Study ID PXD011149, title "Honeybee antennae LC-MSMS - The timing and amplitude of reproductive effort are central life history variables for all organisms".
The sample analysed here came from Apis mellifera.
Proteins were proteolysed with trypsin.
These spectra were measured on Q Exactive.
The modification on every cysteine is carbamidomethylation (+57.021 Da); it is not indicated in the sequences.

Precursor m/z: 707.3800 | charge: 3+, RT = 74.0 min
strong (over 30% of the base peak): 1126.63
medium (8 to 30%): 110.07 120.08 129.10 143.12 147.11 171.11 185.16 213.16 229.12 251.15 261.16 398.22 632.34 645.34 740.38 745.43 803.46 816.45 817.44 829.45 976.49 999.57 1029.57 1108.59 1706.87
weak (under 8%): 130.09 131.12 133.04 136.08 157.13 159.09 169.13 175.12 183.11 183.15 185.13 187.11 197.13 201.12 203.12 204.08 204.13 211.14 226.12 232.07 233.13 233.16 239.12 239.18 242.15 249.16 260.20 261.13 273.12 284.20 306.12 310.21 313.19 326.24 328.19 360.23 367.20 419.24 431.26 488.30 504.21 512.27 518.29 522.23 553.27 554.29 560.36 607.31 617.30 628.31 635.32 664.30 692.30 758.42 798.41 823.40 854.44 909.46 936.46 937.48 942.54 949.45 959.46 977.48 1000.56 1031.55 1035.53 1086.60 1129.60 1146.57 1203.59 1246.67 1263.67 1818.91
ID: IVIFGATGNTGLCALNSAVNK
Posterior probability: 0.99
PTMs: only the fixed ones | Chemical formula: C92H154N26O29S | Mass error: +4.1 ppm | Intensity explained: 39% | Backbone bonds with an ion: 12 of 20 | Protein match: Flavin reductase (NADPH) isoform X1 (412445, A0A7M7R7R9) | Precursor neutral mass: 2119.118 Da | Residues the ladder does not order: I1-V2, F4-G11
Explained peaks: [(147.11, "y1"), (261.16, "y2"), (360.23, "y3"), (431.26, "y4"), (518.29, "y5"), (632.34, "y6"), (745.43, "y7"), (816.45, "y8"), (976.49, "y9"), (213.16, "b2"), (326.24, "b3"), (1031.55, "b11"), (129.10, "y1-H2O"), (130.09, "y1-NH3"), (959.46, "y9-NH3"), (1126.63, "b12-H2O"), (185.16, "a2"), (273.12, "internal TGN"), (120.08, "immonium F"), (133.04, "immonium C(cam)")]
Probably co-isolated: VAIQLNDTHPSLAIPELMR, charge 3, m/z 706.72; its peaks: b2 171.11, y1 175.12, b3 284.20, y3 419.24, y5 645.34, y6 758.42, y8 942.54